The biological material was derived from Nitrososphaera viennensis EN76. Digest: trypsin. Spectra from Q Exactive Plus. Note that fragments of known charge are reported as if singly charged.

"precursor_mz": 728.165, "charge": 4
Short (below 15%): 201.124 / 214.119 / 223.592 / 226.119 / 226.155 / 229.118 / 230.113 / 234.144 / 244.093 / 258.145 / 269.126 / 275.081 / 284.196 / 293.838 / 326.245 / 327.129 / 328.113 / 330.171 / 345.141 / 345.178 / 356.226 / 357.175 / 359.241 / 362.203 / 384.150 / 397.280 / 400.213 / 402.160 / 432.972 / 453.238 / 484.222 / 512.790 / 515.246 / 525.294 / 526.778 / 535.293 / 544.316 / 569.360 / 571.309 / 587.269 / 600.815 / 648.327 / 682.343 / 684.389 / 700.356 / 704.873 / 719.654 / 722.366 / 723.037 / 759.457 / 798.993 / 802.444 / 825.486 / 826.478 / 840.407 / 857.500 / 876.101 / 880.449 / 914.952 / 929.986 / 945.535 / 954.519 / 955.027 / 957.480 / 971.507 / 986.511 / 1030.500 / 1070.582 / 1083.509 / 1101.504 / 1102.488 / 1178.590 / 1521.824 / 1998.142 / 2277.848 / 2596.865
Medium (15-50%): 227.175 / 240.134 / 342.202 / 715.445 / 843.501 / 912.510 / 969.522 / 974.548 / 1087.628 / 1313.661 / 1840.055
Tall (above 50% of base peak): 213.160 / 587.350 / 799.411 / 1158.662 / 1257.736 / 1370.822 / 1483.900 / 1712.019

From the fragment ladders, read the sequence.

At charge 4+, a precursor m/z of 728.165 gives a neutral mass of 2908.631 Da.

The y-ion series, read from the C-terminus, with a start of 19.018 (water plus a proton):
y2 234.144: +215.126 = possibly K + S (order not shown)
y3 362.203: +128.059 = Q
y5 587.350: +225.147 = possibly K + P (order not shown)
y6 715.445: +128.095 = K
y7 843.501: +128.056 = Q
y8 974.548: +131.047 = M
y9 1087.628: +113.080 = L/I
y10 1158.662: +71.034 = A
y11 1257.736: +99.074 = V
y12 1370.822: +113.086 = L/I
y13 1483.900: +113.078 = L/I
y15 1712.019: +228.119 = possibly D + L/I, or E + V (order not shown)
y? 1998.142: +286.123 = an open gap
Subtract the last y ion from the whole peptide (MH+): 911.50 = an open gap

Start at 1.007 (a proton) and follow the b series from the N-terminus:
b2 213.160: +212.153 = possibly L/I + V (order not shown)
b3 342.202: +129.042 = E
b5 569.360: +227.158 = possibly A + R, or K + V (order not shown)
b6 684.389: +115.029 = D
b7 799.411: +115.022 = D
b8 912.510: +113.099 = L/I
b9 969.522: +57.012 = G
b10 1070.582: +101.060 = T
b12 1313.661: +243.079 = possibly D + Q, or E + N (order not shown)

Across the two ladders, b 1070.582 to the complement of y 1712.019: 128.04 = Q
Across the two ladders, b 1313.661 to the complement of y 1712.019: 115.03 = D
Across the two ladders, b 1313.661 to the complement of y 1483.900: 113.08 = L/I

Partial sequence: <gap 212.153>E<gap 227.158>DDLGTQDLLLVALMQK<gap 225.147>Q<gap 215.126>. Leu and Ile weigh the same, so both are written L.

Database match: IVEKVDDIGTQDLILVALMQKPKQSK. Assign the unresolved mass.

212.153: IV, 212.152 by calculation
227.158: KV, 227.163 by calculation
225.147: PK, 225.148 by calculation
215.126: SK, 215.127 by calculation
Calculated mass 2908.631 Da; observed 2908.631 Da.

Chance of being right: 99%
Peak identities: 201.124 VE-CO internal; 213.160 b2; 226.155 KP internal; 227.175 LI internal; 229.118 VE internal; 230.113 TQ internal; 234.144 y2; 240.134 EK-H2O internal; 244.093 QD internal; 258.145 EK internal; 284.196 LVA internal; 326.245 ILV internal; 327.129 TQD-H2O internal; 342.202 b3; 345.141 TQD internal; 345.178 y3-NH3; 357.175 QDL internal; 362.203 y3; 397.280 ILVA internal; 400.213 b7++; 402.160 GTQD internal; 526.778 b10-H2O++; 544.316 y9++; 569.360 b5; 587.350 y5; 648.327 b12-H2O++; 684.389 b6; 704.873 b13-H2O++; 715.445 y6; 798.993 y14++; 799.411 b7; 825.486 y7-H2O; 826.478 y7-NH3; 843.501 y7; 912.510 b8; 969.522 b9; 974.548 y8; 1070.582 b10; 1087.628 y9; 1158.662 y10; 1257.736 y11; 1313.661 b12; 1370.822 y12; 1483.900 y13; 1521.824 b14-H2O; 1712.019 y15; 1840.055 y16; 1998.142 y18